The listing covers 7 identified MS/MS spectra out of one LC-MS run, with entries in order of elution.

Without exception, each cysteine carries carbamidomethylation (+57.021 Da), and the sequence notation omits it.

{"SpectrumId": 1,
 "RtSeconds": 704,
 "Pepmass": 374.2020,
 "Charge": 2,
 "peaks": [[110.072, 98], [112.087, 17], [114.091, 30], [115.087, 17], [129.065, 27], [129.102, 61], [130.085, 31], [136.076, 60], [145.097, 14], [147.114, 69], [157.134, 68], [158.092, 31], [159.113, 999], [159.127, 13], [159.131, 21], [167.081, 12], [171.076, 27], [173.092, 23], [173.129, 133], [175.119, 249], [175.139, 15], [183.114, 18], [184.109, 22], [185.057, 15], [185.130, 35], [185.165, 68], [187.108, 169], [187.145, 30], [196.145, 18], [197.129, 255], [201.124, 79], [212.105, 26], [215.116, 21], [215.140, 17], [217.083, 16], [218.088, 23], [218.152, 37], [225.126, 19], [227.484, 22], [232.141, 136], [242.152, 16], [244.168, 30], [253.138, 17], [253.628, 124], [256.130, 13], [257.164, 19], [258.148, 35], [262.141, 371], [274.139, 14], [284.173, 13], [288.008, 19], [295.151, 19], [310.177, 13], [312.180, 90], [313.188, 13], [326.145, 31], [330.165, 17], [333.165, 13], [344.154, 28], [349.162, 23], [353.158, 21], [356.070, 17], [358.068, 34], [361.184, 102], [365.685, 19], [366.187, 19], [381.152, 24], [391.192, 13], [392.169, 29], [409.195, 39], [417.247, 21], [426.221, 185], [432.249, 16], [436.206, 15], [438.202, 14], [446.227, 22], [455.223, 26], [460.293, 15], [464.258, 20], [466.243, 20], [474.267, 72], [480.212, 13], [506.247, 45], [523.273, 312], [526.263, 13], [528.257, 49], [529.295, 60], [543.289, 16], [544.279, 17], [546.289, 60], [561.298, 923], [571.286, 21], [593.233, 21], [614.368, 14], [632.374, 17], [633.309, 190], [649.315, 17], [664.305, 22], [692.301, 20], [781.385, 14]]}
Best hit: SVSLEGR
Posterior probability: 0.95
Not ruled out: none in contention
Mods: none; Species: Bos taurus
Explained peaks: 175.12 y1 | 232.14 y2 | 361.18 y3 | 474.27 y4 | 561.30 y5 | 187.11 b2 | 274.14 b3 | 158.09 y1-NH3 | 215.12 y2-NH3 | 344.15 y3-NH3 | 543.29 y5-H2O | 544.28 y5-NH3 | 256.13 b3-H2O | 159.11 a2 | 365.69 p-NH3++ | 173.13 int(SL-CO) | 183.11 int(SL-H2O) | 201.12 int(SL) | 330.17 int(SLE) | 112.09 R-NH3 immonium

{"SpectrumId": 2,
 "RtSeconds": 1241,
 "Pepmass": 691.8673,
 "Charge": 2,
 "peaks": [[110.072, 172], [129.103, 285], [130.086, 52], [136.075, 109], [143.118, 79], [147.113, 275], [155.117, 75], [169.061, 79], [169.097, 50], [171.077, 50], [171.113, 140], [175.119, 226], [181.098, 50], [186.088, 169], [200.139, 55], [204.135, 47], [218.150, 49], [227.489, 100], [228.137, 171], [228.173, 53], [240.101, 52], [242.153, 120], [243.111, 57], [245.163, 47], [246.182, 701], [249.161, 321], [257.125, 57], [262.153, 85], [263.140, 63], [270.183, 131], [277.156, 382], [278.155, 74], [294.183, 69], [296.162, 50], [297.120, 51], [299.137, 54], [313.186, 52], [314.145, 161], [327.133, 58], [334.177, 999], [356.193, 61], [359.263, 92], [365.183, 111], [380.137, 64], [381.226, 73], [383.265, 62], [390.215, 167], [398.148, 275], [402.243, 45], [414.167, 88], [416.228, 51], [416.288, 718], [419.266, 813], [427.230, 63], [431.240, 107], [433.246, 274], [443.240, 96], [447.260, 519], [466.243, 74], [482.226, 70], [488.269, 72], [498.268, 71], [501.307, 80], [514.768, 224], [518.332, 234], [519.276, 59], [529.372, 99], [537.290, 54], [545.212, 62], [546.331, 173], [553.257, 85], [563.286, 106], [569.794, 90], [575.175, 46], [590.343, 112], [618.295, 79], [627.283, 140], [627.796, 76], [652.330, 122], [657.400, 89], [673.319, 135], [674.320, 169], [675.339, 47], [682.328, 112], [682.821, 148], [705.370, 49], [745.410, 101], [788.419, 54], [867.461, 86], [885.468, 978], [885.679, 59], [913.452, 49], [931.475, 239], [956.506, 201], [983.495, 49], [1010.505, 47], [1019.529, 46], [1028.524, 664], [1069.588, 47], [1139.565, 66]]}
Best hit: GQQLAPPTADAVSK
Posterior probability: 0.98
Not ruled out: none in contention
Mods: none; Species: Bos taurus
Explained peaks: 147.11 y1 | 519.28 y5 | 788.42 y8 | 885.47 y9 | 443.24 y9++ | 956.51 y10 | 1069.59 y11 | 186.09 b2 | 314.15 b3 | 427.23 b4 | 498.27 b5 | 129.10 y1-H2O | 130.09 y1-NH3 | 867.46 y9-H2O | 169.06 b2-NH3 | 297.12 b3-NH3

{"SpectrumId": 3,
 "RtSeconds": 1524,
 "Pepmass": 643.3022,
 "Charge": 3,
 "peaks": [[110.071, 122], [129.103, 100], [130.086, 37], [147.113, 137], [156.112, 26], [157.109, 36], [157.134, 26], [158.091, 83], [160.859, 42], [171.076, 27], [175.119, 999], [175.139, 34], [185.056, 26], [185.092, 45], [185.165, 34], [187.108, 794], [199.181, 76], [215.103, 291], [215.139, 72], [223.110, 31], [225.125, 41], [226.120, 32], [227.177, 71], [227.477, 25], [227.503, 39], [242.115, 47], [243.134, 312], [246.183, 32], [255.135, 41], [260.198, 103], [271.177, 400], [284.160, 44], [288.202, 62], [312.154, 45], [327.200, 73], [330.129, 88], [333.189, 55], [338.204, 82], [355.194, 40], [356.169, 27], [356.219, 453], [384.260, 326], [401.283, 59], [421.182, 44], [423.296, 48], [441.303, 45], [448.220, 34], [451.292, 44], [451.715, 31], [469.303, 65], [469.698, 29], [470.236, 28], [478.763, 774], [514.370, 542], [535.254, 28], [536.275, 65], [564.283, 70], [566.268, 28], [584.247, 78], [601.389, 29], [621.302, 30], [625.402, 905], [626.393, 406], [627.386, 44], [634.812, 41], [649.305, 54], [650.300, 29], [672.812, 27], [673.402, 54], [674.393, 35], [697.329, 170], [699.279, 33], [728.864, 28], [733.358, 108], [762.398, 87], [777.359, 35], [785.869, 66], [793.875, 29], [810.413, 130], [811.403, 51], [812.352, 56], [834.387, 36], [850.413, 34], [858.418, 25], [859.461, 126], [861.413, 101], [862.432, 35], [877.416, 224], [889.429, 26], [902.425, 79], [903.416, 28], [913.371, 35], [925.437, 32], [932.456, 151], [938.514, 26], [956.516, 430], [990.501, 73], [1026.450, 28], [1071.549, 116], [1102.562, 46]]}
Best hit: DNKDDVNHLDLNVCTR
Posterior probability: 0.99
Not ruled out: none in contention
Mods: only the fixed ones; Species: Bos taurus
Explained peaks: 175.12 y1 | 649.31 y5 | 762.40 y6 | 877.42 y7 | 990.50 y8 | 564.28 y9++ | 621.30 y10++ | 785.87 y13++ | 469.70 b8++ | 697.33 b12++ | 157.11 y1-H2O | 158.09 y1-NH3 | 777.36 y13-NH3++ | 171.08 b3-NH3++ | 110.07 H immonium

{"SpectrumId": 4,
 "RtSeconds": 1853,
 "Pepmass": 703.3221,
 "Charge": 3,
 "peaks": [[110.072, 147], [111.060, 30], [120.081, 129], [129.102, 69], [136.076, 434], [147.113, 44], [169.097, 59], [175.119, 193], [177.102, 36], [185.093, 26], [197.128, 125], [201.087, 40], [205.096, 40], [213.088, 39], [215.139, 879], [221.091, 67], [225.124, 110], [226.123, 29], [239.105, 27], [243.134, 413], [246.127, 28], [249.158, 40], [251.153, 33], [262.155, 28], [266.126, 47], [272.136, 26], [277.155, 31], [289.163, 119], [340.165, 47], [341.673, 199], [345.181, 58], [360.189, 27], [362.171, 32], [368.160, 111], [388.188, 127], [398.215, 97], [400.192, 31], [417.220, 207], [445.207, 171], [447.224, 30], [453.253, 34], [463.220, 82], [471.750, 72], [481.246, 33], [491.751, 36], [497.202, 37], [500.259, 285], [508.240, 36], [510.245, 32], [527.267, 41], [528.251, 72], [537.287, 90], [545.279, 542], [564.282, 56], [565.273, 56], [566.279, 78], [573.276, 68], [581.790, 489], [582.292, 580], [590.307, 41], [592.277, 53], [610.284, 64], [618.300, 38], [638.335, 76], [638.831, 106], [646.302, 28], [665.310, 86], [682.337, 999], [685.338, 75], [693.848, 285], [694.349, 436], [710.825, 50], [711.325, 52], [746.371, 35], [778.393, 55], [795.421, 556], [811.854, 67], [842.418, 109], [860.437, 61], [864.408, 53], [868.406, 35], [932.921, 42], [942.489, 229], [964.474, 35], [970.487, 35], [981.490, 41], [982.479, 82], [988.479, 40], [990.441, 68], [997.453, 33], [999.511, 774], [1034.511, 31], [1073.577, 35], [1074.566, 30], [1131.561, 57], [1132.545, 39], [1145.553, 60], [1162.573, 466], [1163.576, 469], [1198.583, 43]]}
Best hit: KDELSDWSLAGEDDRESR
Posterior probability: 0.90
Not ruled out: none in contention
Mods: none; Species: Bos taurus
Explained peaks: 175.12 y1 | 262.16 y2 | 710.83 y12++ | 811.85 y14++ | 868.41 y15++ | 932.92 y16++ | 990.44 y17++ | 573.28 b5 | 1145.55 b10 | 565.27 y10-H2O++ | 226.12 b2-H2O | 564.28 b10-H2O++ | 345.18 a3 | 711.33 y12++ 13C
Probably co-isolated: ELYGFLHQQNR [z=2] - 243.13 b2 | 289.16 y2 | 417.22 y3 | 463.22 b4 | 545.28 y4 | 610.28 b5 | 682.34 y5 | 795.42 y6 | 860.44 b7 | 942.49 y7 | 999.51 y8 | 1162.57 y9

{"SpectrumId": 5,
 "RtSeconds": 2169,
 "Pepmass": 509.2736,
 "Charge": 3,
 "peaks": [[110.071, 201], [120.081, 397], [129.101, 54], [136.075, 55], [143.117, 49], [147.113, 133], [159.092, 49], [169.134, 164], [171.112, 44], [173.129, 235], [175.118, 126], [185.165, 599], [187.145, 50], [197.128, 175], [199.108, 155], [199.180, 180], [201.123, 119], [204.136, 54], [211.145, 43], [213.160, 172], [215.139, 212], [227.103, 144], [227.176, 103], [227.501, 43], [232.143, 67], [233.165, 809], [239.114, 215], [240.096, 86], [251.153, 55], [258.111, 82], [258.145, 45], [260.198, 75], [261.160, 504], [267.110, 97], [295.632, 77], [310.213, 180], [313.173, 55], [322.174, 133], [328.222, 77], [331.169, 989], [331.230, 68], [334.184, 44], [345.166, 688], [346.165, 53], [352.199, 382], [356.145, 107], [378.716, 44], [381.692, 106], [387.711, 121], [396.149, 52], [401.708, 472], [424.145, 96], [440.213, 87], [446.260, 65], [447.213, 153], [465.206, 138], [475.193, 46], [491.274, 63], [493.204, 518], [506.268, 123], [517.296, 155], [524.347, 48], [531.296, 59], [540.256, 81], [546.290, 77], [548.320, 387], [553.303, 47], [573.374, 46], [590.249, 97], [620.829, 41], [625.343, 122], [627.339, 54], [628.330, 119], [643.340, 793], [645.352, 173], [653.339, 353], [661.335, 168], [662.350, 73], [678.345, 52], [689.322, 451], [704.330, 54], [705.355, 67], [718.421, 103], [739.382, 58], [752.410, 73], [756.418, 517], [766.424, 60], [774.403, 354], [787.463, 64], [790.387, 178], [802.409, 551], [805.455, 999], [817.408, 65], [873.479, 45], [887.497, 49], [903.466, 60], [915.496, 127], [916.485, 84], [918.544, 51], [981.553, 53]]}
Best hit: THLPGFVEQADALK
Posterior probability: 0.99
Not ruled out: none in contention
Mods: none; Species: Bos taurus
Explained peaks: 147.11 y1 | 260.20 y2 | 331.23 y3 | 446.26 y4 | 517.30 y5 | 645.35 y6 | 774.40 y7 | 873.48 y8 | 239.11 b2 | 352.20 b3 | 506.27 b5 | 653.34 b6 | 752.41 b7 | 129.10 y1-H2O | 627.34 y6-H2O | 628.33 y6-NH3 | 334.18 b3-H2O | 625.34 a6 | 110.07 H immonium | 120.08 F immonium

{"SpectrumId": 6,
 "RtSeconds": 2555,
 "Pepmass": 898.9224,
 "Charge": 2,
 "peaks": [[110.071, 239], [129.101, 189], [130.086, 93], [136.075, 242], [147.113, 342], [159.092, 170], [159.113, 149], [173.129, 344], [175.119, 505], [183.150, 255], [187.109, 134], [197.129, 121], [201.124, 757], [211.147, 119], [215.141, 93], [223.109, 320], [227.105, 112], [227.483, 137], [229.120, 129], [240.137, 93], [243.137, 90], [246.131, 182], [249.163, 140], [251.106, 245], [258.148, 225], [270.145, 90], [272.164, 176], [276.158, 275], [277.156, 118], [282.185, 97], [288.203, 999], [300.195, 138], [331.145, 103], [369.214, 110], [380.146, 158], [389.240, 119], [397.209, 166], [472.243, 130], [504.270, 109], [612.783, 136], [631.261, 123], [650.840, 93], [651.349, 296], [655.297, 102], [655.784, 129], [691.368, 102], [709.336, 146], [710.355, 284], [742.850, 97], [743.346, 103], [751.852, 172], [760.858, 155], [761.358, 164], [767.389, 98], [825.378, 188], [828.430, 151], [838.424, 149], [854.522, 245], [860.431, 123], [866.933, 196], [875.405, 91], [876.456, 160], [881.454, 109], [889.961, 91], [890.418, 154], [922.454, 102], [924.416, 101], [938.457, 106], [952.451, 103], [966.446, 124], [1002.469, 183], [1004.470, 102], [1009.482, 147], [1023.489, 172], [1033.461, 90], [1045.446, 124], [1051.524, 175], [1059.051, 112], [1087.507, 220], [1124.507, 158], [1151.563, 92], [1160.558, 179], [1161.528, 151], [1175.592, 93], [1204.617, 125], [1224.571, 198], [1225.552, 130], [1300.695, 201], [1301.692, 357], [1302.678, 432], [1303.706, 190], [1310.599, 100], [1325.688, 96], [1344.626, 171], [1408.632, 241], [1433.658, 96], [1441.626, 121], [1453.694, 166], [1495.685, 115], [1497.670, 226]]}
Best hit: SLVSWHYCM[Oxidation]IDIEK
Posterior probability: 0.99
Not ruled out: none in contention
Mods: oxidation on M9; Species: Bos taurus
Explained peaks: 147.11 y1 | 276.16 y2 | 389.24 y3 | 504.27 y4 | 924.42 y7 | 1087.51 y8 | 612.78 y9++ | 1497.67 y11 | 201.12 b2 | 300.20 b3 | 710.36 b6 | 1033.46 b8 | 1408.63 b11 | 761.36 b12++ | 129.10 y1-H2O | 130.09 y1-NH3 | 258.15 y2-H2O | 1023.49 y8-CH4SO | 1433.66 y11-CH4SO | 282.19 b3-H2O | 369.21 b4-H2O | 173.13 a2 | 866.93 p-CH4SO++ | 890.42 p-NH3++ | 110.07 H immonium | 136.08 Y immonium | 159.09 W immonium

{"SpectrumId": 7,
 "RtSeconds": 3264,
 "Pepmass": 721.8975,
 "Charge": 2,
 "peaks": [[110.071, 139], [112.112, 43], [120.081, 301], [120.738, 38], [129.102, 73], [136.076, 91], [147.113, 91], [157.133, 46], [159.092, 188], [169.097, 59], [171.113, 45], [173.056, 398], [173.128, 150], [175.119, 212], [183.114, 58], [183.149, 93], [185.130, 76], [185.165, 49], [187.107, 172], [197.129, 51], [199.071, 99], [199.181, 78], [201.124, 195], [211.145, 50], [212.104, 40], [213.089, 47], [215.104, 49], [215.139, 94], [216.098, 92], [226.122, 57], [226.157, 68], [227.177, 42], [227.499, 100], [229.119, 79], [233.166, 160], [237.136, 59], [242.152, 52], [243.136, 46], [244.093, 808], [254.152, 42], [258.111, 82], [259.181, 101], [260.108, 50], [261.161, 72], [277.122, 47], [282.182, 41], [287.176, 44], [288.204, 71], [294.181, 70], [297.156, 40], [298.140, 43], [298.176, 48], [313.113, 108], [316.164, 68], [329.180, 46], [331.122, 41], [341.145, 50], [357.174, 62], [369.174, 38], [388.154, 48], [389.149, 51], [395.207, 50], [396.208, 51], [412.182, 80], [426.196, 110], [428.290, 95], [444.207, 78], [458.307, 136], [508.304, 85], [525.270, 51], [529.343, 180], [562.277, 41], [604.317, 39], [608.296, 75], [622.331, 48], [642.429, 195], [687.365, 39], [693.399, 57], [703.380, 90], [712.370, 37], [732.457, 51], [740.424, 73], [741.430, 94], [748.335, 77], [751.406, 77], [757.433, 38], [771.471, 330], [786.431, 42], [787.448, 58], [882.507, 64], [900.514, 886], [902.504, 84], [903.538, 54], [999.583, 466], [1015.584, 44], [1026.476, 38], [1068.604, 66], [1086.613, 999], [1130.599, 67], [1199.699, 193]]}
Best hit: DGALSVEELAAVLR
Posterior probability: 0.99
Not ruled out: none in contention
Mods: none; Species: Bos taurus
Explained peaks: 175.12 y1 | 288.20 y2 | 458.31 y4 | 529.34 y5 | 642.43 y6 | 771.47 y7 | 900.51 y8 | 999.58 y9 | 1086.61 y10 | 1199.70 y11 | 173.06 b2 | 244.09 b3 | 357.17 b4 | 444.21 b5 | 882.51 y8-H2O | 1068.60 y10-H2O | 426.20 b5-H2O | 525.27 b6-H2O | 216.10 a3 | 329.18 a4 | 157.13 int(AL-CO) | 169.10 int(SV-H2O) | 171.11 int(AV) | 173.13 int(LS-CO) | 183.11 int(LS-H2O) | 185.13 int(AL) | 187.11 int(SV) | 201.12 int(LS) | 215.14 int(EL-CO) | 229.12 int(VE) | 242.15 int(GAL) | 243.14 int(EL)

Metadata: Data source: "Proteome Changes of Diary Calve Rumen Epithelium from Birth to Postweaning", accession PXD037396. The sample was obtained from Bos taurus. Rumen epithelium ground in liquid nitrogen, lysed in urea buffer, reduced, alkylated, acetone precipitated, trypsin digested and C18 desalted. Label-free nanoLC-MS/MS on a C18 column with a Q Exactive HF, data-dependent top-40 HCD. Conditions of this sample: strain: Holstein; material: rumen epithelium. Digestion enzyme: trypsin. Instrument: Q Exactive HF (fragmentation by HCD).